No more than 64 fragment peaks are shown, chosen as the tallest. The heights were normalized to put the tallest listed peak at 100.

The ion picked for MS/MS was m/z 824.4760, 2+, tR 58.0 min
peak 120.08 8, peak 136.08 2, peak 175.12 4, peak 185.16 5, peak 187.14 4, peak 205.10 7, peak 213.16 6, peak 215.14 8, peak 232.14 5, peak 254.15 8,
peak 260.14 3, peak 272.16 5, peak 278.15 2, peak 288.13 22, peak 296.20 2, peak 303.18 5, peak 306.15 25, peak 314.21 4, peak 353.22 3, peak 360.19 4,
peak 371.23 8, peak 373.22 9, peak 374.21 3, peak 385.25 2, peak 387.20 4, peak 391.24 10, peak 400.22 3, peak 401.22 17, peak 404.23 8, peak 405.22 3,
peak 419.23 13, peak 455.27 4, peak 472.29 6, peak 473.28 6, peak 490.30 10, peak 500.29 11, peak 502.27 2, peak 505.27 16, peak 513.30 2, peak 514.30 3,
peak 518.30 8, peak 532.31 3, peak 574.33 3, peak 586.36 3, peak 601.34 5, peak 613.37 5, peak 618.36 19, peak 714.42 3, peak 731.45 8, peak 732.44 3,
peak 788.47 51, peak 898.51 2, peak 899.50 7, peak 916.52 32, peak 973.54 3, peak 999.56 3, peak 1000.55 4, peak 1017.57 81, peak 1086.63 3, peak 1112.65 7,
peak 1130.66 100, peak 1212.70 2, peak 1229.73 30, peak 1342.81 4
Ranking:
1. FGTLVLTQGILTTAGR | near certain, 99%
Mods: none
Elemental formula: C74H126N20O22
Theoretical neutral mass: 1646.9356 Da
Share of listed intensity explained: 90%
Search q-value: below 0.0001
Observed mass: 1646.937 Da
Peak labels: Imm-F (120.08), y1 (175.12), LV-CO internal (185.16), TL-CO internal (187.14), b2 (205.10), LV internal (213.16), TL internal (215.14), y2 (232.14), GTL-H2O internal (254.15), GTL internal (272.16), a3 (278.15), b3-H2O (288.13), TLV-H2O internal (296.20), y3 (303.18), b3 (306.15), TLV internal (314.21), GTLV internal (371.23), GILT internal (385.25), y4-NH3 (387.20), a4 (391.24), LTQG internal (400.22), b4-H2O (401.22), y4 (404.23), b4 (419.23), a5 (490.30), b5-H2O (500.29), y5 (505.27), b5 (518.30), y6-NH3 (601.34), b6-H2O (613.37), y6 (618.36), b7-H2O (714.42), y7 (731.45), y8 (788.47), y9-H2O (898.51), b9-H2O (899.50), y9 (916.52), y10-H2O (999.56), y10-NH3 (1000.55), y10 (1017.57), y11-H2O (1112.65), y11 (1130.66), y12-NH3 (1212.70), y12 (1229.73), y13 (1342.81)

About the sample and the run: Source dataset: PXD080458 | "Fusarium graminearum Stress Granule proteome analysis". Organism of origin: Fusarium graminearum. The peptides result from digestion with trypsin. The mass spectrometer used for acquisition was Q Exactive.